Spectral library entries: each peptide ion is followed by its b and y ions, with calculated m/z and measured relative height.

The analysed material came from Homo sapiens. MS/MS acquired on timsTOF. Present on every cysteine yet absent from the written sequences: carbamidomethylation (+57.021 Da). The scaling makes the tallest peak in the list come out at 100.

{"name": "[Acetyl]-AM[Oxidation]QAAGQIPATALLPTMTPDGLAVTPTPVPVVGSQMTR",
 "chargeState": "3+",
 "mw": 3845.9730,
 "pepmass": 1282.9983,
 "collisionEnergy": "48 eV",
 "mz_array": [276.17, 407.21, 535.27, 585.82, 622.30, 679.32, 684.87, 735.39, 778.39, 820.45, 905.50, 974.51, 1011.54, 1062.06, 1170.63, 1226.63, 1368.73, 1375.23, 1461.28, 1469.78],
 "intensity_array": [44, 27, 22, 51, 55, 22, 31, 26, 23, 12, 45, 27, 100, 39, 34, 47, 29, 23, 33, 19],
 "annotation": ["y2", "y3", "y4", "y11²⁺", "y5", "y6", "y13²⁺", "y14²⁺", "y7", "y16²⁺", "y18²⁺", "y9", "y20²⁺", "y21²⁺", "y11", "y24²⁺", "y13", "y27²⁺", "y29²⁺", "y14"]}

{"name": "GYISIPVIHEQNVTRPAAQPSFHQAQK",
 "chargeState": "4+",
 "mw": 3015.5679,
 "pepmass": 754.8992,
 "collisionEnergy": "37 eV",
 "mz_array": [221.09, 421.21, 423.22, 474.27, 534.29, 611.33, 733.39, 758.39, 783.91, 833.44, 942.48, 1038.06, 1087.55, 1309.66],
 "intensity_array": [65, 69, 74, 78, 74, 69, 12, 77, 86, 22, 66, 81, 100, 60],
 "annotation": ["b2", "b4", "y7²⁺", "y4", "b5", "y5", "y13²⁺", "y6", "y14²⁺", "y15²⁺", "y8", "b19²⁺", "y19²⁺", "y12"]}

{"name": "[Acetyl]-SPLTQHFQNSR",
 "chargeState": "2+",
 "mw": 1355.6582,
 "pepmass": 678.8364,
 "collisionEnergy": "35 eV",
 "mz_array": [340.19, 376.19, 569.29, 651.32, 981.48, 1017.49, 1095.52],
 "intensity_array": [27, 36, 50, 88, 100, 62, 31],
 "annotation": ["b3", "y3", "b5", "y5", "b8", "y8", "b9"]}

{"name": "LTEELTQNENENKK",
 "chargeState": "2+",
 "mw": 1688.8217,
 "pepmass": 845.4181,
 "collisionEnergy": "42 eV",
 "mz_array": [344.18, 389.25, 473.22, 586.31, 815.41, 875.42, 1003.48, 1104.53, 1346.65],
 "intensity_array": [100, 30, 20, 53, 48, 33, 48, 36, 13],
 "annotation": ["b3", "y3", "b4", "b5", "b7", "y7", "y8", "y9", "y11"]}